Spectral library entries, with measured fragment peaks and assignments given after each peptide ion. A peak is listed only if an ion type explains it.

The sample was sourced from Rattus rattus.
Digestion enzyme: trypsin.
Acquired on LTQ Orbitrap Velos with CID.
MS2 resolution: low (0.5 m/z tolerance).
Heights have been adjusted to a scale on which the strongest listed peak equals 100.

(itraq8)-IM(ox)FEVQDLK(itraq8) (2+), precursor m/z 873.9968
390.4;9% "a1"
418.4;50% "b1"
451.4;34% "y1"
564.4;100% "y2"
565.4;33% "b2"
679.4;17% "y3"
712.5;8% "b3"
790.6;11% "y4-NH3"
807.6;17% "y4"
906.7;28% "y5"
907.7;10% "y5 M+1"
940.5;22% "b5"
941.6;7% "b5 M+1"
1017.7;9% "y6-H2O"
1035.6;21% "y6"
1036.7;6% "y6 M+1"
1068.7;14% "b6"
1069.7;7% "b6 M+1"
1182.7;30% "y7"
1183.6;78% "b7"
1184.7;35% "b7 M+1"
1296.7;23% "b8"
1297.7;13% "b8 M+1"
1329.6;31% "y8"
1330.8;21% "y8 M+1"
Confidence: 0.99

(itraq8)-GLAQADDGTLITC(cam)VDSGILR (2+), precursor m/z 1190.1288
362.3;42% "b1"
447.4;53% "a2"
475.4;15% "b2"
545.3;47% "y5"
660.4;8% "y6"
674.6;23% "b4"
745.4;8% "b5"
860.7;28% "b6"
861.5;14% "b6 M+1"
919.5;15% "y8"
920.6;10% "y8 M+1"
958.5;6% "b7-NH3"
975.7;63% "b7"
976.6;36% "b7 M+1"
1020.6;38% "y9"
1021.6;17% "y9 M+1"
1133.6;27% "b9 or y10"
1246.7;28% "y11 or b10"
1347.9;6% "y12"
1359.8;17% "b11"
1387.0;7% "y13-H2O"
1404.9;100% "y13"
1405.9;77% "y13 M+1"
1443.0;10% "b12-H2O"
1444.0;7% "b12-H2O M+1"
1519.9;49% "y14"
1520.9;36% "y14 M+1"
1635.0;17% "y15"
1636.1;11% "y15 M+1"
1706.0;22% "y16"
1707.0;12% "y16 M+1"
1817.2;9% "b15-H2O or y17-NH3"
1818.0;11% "b15-NH3"
1834.1;9% "y17"
1835.1;28% "b15"
1836.0;18% "b15 M+1"
1905.2;15% "y18"
1906.0;18% "y18 M+1"
Confidence: 0.99

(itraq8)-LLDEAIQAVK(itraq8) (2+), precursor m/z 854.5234
390.4;9% "a1"
418.4;57% "b1"
419.4;6% "b1 M+1"
451.4;68% "y1"
452.4;8% "y1 M+1"
503.4;6% "a2"
531.4;30% "b2"
550.4;20% "y2"
621.5;21% "y3"
646.5;100% "b3"
647.5;22% "b3 M+1"
731.6;9% "y4-H2O"
732.6;24% "y4-NH3"
747.6;6% "a4"
749.6;23% "y4"
775.6;50% "b4"
776.5;12% "b4 M+1"
862.7;12% "y5"
931.7;5% "a6"
933.7;20% "y6"
934.7;7% "y6 M+1"
959.7;52% "b6"
960.7;18% "b6 M+1"
1062.7;51% "y7"
1063.7;19% "y7 M+1"
1087.7;36% "b7"
1088.7;13% "b7 M+1"
1140.6;5% "b8-H2O"
1158.7;49% "b8"
1177.7;31% "y8"
1178.7;13% "y8 M+1"
1239.7;5% "b9-H2O"
1257.8;61% "b9"
1258.7;30% "b9 M+1"
1290.8;45% "y9"
1291.7;28% "y9 M+1"
Confidence: 0.99

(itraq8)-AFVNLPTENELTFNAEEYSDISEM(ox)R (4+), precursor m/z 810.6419
322.4;20% "y2"
376.3;14% "b1"
434.3;10% "y3-NH3"
451.4;46% "y3"
523.4;24% "b2"
538.2;79% "y4"
539.2;18% "y4 M+1"
622.4;21% "b3"
623.5;9% "b3 M+1"
651.5;40% "y5"
652.3;18% "y5 M+1"
736.5;67% "b4"
737.6;32% "b4 M+1"
766.4;12% "y6"
835.5;10% "y7-H2O"
849.6;100% "b5"
850.6;62% "b5 M+1"
853.4;80% "y7"
911.1;10% "y15^2"
946.7;8% "b6"
1016.7;25% "y8"
1017.6;12% "y8 M+1"
1127.5;9% "y9-H2O"
1145.6;19% "y9"
1159.7;9% "b8-NH3"
1196.2;20% "y20^2"
1533.1;9% "b11 or b24^2"
Confidence: 0.99

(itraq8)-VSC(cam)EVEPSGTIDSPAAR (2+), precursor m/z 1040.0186
376.3;5% "a1"
404.3;25% "b1"
414.3;4% "y4"
473.4;4% "b2-H2O"
483.3;6% "y5-H2O"
491.3;5% "b2"
501.3;79% "y5"
502.2;13% "y5 M+1"
616.3;6% "y6"
651.5;5% "b3"
729.5;5% "y7"
752.4;6% "a4"
780.4;38% "b4"
781.5;9% "b4 M+1"
851.5;7% "a5"
879.5;30% "b5"
880.5;9% "b5 M+1"
887.6;6% "y9"
974.6;8% "y10"
980.6;9% "a6"
990.6;4% "b6-H2O"
1008.6;99% "b6"
1009.6;29% "b6 M+1"
1053.6;6% "y11-H2O"
1071.6;100% "y11"
1072.6;44% "y11 M+1"
1182.6;8% "y12-H2O"
1192.8;4% "b8"
1200.6;25% "y12"
1201.6;13% "y12 M+1"
1299.7;18% "y13"
1300.6;13% "y13 M+1"
1350.6;4% "b10"
1428.7;6% "y14"
1429.7;5% "y14 M+1"
1560.7;5% "b12-H2O"
1578.8;52% "b12"
1579.7;30% "b12 M+1"
1588.7;9% "y15"
1589.8;7% "y15 M+1"
1657.7;8% "y16-H2O"
1675.7;57% "y16"
1676.7;46% "y16 M+1"
Confidence: 0.99